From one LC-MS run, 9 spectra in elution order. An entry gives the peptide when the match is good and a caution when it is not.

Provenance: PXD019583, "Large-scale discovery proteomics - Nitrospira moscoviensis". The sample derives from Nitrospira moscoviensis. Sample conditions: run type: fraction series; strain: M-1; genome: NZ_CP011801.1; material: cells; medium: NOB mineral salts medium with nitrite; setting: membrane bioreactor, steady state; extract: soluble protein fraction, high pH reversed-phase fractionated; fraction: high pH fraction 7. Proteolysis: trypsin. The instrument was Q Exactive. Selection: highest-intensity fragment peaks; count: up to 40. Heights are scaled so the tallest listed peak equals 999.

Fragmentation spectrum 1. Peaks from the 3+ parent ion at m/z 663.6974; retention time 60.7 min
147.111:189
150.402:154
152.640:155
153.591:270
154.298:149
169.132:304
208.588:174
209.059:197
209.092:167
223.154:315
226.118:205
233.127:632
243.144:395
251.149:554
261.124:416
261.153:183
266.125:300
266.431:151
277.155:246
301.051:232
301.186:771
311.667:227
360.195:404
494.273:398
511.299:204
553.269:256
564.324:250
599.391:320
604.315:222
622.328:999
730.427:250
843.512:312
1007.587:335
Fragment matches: [(147.111, "y1"), (599.391, "y5"), (730.427, "y6"), (843.512, "y7"), (251.149, "b2"), (494.273, "b5"), (622.328, "b6"), (311.667, "b6^2"), (360.195, "b7^2"), (604.315, "b6-H2O"), (223.154, "a2"), (226.118, "QP internal"), (233.127, "PY-CO internal"), (243.144, "NK internal"), (261.124, "PY internal"), (277.155, "YL internal")]
First choice: HLTAAQPYVYLMLNKPK with an M+2 precursor (prob. 99%)
Chemical formula: C93H147N23O23S
Calculated mass: 1986.0761 Da
Protein: Pseudouridine synthase (rluB, A0A0K2G9Z3)
Species: Nitrospira moscoviensis

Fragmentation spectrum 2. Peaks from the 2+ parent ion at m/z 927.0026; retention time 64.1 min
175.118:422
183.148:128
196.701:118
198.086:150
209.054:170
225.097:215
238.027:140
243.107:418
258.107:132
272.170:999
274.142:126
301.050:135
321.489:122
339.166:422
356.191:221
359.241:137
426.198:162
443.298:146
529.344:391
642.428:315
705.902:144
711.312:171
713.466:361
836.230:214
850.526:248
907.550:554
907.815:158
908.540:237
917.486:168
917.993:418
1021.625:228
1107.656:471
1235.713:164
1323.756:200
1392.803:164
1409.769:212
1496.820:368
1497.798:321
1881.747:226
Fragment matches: [(175.118, "y1"), (359.241, "y3"), (529.344, "y5"), (642.428, "y6"), (713.466, "y7"), (850.526, "y8"), (907.550, "y9"), (1107.656, "y11"), (1235.713, "y12"), (1409.769, "y14"), (1496.820, "y15"), (243.107, "b2"), (356.191, "b3"), (225.097, "b2-H2O"), (339.166, "b3-NH3"), (426.198, "b4-NH3"), (917.486, "precursor-H2O^2"), (917.993, "precursor-NH3^2")]
First choice: QNLSSSQSLGHALGLALR with an M+1 precursor (prob. 99%)
Chemical formula: C78H134N26O26
Calculated mass: 1850.9963 Da
Protein: Putative Proteasome, alpha subunit (NITMOv2_0804, A0A0K2G8P9)
Species: Nitrospira moscoviensis

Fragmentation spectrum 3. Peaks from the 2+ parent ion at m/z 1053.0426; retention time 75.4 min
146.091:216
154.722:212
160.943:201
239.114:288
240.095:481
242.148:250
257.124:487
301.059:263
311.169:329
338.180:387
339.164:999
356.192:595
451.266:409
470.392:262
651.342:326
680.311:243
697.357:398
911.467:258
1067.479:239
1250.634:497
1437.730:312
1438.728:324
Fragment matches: [(1250.634, "y12"), (257.124, "b2"), (356.192, "b3"), (911.467, "b8"), (239.114, "b2-H2O"), (240.095, "b2-NH3"), (338.180, "b3-H2O"), (339.164, "b3-NH3"), (451.266, "b4-H2O"), (651.342, "b6-NH3"), (242.148, "LQ internal")]
First choice: QQVLQAWGGPQTINTSFTK with an M+1 precursor (prob. 90%)
Chemical formula: C94H146N26O29
Calculated mass: 2103.0749 Da
Protein: Uncharacterized protein (NITMOv2_2369, A0A0K2GD43)
Species: Nitrospira moscoviensis

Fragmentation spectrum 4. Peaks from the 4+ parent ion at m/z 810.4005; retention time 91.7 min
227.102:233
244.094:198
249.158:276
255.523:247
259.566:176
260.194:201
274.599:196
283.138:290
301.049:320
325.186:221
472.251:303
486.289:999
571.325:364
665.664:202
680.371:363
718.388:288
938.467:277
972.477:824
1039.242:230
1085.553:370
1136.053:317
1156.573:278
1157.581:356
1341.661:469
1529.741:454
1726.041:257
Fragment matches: [(260.194, "y2"), (486.289, "y4"), (680.371, "y6"), (972.477, "y8"), (1085.553, "y9"), (1156.573, "y10"), (1341.661, "y12"), (1529.741, "y14"), (227.102, "PE internal"), (283.138, "PGQ internal"), (325.186, "PGIG internal"), (472.251, "PGIGF internal"), (1157.581, "y10 13C")]
First choice: M[+15.9949]TPGIGFVFPGQGSQSVGMGQALYEGHPELK with an M+3 precursor (prob. 35%); MTP[+15.9949]GIGFVFPGQGSQSVGMGQALYEGHPELK with an M+3 precursor (prob. 10%); MTPGIGFVFP[+15.9949]GQGSQSVGMGQALYEGHPELK with an M+3 precursor (prob. 10%); MTPGIGFVFPGQGSQSVGM[+15.9949]GQALYEGHPELK with an M+3 precursor (prob. 5%)

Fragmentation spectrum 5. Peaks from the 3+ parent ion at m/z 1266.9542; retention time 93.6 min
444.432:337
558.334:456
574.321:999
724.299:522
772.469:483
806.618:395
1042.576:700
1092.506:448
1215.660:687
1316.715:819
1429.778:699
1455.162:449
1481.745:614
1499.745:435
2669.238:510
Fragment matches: [(558.334, "y5"), (772.469, "y7"), (1215.660, "y12"), (1316.715, "y13"), (1429.778, "y14"), (1042.576, "y21^2"), (724.299, "b6")]
First choice: ISDNM[+15.9949]FLGANNAFSSEPGKGTDVLTGESGLTIAQIAR with an M+1 precursor (prob. 25%); ISDNM[+15.9949]FLGANN[+0.9840]AFSSEPGKGTDVLTGESGLTIAQIAR (prob. 20%); ISDNM[+15.9949]FLGAN[+0.9840]NAFSSEPGKGTDVLTGESGLTIAQIAR (prob. 15%)

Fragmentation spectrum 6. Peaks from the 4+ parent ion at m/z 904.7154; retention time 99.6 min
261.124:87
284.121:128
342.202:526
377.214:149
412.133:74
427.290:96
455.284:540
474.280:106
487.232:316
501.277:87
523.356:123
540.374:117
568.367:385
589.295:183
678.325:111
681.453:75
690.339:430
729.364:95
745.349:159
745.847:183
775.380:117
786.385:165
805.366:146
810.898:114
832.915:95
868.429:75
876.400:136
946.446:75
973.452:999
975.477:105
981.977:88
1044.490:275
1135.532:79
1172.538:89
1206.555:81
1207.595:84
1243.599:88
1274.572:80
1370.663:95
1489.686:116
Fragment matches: [(377.214, "y3"), (589.295, "y5"), (690.339, "y6"), (805.366, "y7"), (876.400, "y8"), (973.452, "y9"), (487.232, "y9^2"), (1044.490, "y10"), (1172.538, "y11"), (1243.599, "y12"), (1370.663, "y27^2"), (946.446, "y28^3"), (342.202, "b3"), (455.284, "b4"), (568.367, "b5"), (681.453, "b6"), (427.290, "a4"), (540.374, "a5"), (284.121, "PAD internal")]
First choice: LLDLLLPPPPPRPGFFDTAGDAAAQAPADTPDTTR with an M+1 precursor (prob. 90%)
Chemical formula: C163H252N42O51
Calculated mass: 3613.8417 Da
Protein: ATP-dependent protease ATPase subunit HslU (hslU, A0A0K2G716)
Species: Nitrospira moscoviensis

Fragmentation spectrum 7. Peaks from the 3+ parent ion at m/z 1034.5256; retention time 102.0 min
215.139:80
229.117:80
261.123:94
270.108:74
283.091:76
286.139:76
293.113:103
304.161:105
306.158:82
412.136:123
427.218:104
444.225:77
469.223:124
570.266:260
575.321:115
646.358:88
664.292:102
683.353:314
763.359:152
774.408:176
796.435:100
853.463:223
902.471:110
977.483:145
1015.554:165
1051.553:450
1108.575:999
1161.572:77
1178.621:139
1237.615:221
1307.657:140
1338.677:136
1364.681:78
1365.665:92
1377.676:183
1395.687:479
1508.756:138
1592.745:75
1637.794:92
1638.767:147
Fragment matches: [(306.158, "y2"), (469.223, "y3"), (570.266, "y4"), (683.353, "y5"), (796.435, "y6"), (853.463, "y7"), (1051.553, "y9"), (1108.575, "y10"), (1237.615, "y11"), (1338.677, "y12"), (1395.687, "y13"), (1508.756, "y14"), (1637.794, "y15"), (575.321, "b5"), (646.358, "b6"), (774.408, "b7"), (902.471, "b8"), (1015.554, "b9"), (1178.621, "b10"), (1307.657, "b11"), (1364.681, "b12"), (1377.676, "y13-H2O"), (444.225, "b4-H2O"), (1161.572, "b10-NH3"), (215.139, "TL internal"), (229.117, "VE internal"), (286.139, "EGV internal"), (293.113, "YE internal")]
First choice: KTMTLAQQLYEGVEIGTEGPTGLITYMR with an M+1 precursor (prob. 99%)
Chemical formula: C136H222N34O44S2
Calculated mass: 3099.5621 Da
Protein: DNA topoisomerase 1 (topA, A0A0K2G8P4)
Species: Nitrospira moscoviensis

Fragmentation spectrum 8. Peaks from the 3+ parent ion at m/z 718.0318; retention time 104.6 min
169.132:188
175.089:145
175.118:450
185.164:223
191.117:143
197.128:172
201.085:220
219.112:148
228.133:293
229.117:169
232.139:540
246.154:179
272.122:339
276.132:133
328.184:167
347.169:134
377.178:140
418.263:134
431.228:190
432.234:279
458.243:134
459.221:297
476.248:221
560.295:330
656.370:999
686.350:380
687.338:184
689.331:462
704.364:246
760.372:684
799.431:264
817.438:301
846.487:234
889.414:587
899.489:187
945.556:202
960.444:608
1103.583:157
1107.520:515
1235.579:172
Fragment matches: [(175.118, "y1"), (246.154, "y2"), (432.234, "y3"), (560.295, "y4"), (689.331, "y5"), (760.372, "y6"), (889.414, "y7"), (960.444, "y8"), (1107.520, "y9"), (1235.579, "y10"), (377.178, "b3"), (476.248, "b4"), (704.364, "b6"), (817.438, "b7"), (458.243, "b4-H2O"), (459.221, "b4-NH3"), (686.350, "b6-H2O"), (687.338, "b6-NH3"), (799.431, "b7-H2O"), (899.489, "b8-NH3"), (191.117, "FA-CO internal"), (201.085, "AE internal"), (219.112, "FA internal"), (228.133, "VQ internal"), (229.117, "LD internal"), (272.122, "AEA internal"), (276.132, "QF internal"), (328.184, "VLD internal"), (347.169, "QFA internal")]
First choice: QTFVLDLVQFAEAEQWAR with an M+1 precursor (prob. 99%)
Chemical formula: C99H147N25O29
Calculated mass: 2150.0797 Da
Protein: Uncharacterized protein (NITMOv2_2441, A0A0K2GDA6)
Species: Nitrospira moscoviensis

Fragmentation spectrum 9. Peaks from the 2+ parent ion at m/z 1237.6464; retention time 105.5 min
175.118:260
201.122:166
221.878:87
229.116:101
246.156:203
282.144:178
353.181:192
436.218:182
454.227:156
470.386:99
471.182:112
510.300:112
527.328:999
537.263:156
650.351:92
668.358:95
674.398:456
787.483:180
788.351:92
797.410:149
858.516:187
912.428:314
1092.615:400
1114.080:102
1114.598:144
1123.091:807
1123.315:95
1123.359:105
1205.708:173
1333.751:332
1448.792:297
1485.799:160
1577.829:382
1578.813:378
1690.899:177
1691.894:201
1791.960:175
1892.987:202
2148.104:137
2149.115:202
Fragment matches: [(175.118, "y1"), (246.156, "y2"), (527.328, "y5"), (674.398, "y6"), (787.483, "y7"), (858.516, "y8"), (1092.615, "y10"), (1205.708, "y11"), (1333.751, "y12"), (1448.792, "y13"), (1577.829, "y14"), (1690.899, "y15"), (1791.960, "y16"), (1892.987, "y17"), (2148.104, "y20"), (1123.091, "y21^2"), (229.116, "b2"), (510.300, "y5-NH3"), (1114.080, "y21-H2O^2"), (1114.598, "y21-NH3^2"), (201.122, "a2"), (282.144, "PPS internal"), (353.181, "PPSA internal"), (454.227, "PPSAT internal"), (1691.894, "y15 13C"), (2149.115, "y20 13C")]
First choice: DLPPSATTLEDQLSFALFPAIAR with an M+1 precursor (prob. 99%)
Chemical formula: C113H177N27O35
Calculated mass: 2472.2900 Da
Protein: Pyruvate carboxylase subunit B (pycB, A0A0K2G978)
Species: Nitrospira moscoviensis